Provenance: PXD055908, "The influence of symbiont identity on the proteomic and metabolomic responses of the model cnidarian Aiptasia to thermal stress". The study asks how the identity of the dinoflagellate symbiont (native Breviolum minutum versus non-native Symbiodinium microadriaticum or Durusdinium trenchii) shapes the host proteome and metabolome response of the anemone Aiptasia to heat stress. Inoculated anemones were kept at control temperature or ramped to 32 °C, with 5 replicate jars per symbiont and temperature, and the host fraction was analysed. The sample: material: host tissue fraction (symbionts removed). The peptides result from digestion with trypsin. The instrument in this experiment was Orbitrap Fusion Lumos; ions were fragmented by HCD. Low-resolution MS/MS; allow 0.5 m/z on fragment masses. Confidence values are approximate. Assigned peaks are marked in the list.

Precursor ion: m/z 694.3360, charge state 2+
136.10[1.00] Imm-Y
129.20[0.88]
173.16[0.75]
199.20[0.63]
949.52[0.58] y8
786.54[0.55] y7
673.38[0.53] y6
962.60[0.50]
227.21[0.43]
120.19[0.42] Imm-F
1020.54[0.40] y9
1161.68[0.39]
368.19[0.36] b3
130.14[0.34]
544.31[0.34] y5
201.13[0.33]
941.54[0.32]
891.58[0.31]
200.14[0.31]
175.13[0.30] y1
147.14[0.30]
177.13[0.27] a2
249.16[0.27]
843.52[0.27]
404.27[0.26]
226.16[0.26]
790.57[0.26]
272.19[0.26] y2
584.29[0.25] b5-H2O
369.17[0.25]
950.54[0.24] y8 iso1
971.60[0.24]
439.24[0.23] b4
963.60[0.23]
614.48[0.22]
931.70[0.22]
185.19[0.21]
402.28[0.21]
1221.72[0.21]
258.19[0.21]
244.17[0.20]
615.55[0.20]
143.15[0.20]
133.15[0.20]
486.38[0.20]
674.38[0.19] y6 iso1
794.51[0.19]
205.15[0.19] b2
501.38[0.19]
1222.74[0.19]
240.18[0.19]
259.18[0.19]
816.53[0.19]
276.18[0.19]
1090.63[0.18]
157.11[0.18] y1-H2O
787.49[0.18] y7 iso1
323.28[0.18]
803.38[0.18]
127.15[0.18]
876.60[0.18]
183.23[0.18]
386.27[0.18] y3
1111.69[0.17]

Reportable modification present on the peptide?
No, there is none to report.

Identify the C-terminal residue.
Arginine, symbol R.

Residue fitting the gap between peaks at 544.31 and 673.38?
The gap amounts to 129.07; the matching residue is glutamate (E) at residue mass 129.04.

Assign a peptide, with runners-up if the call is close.
GFYAYIEASNPR (prob. 0.99)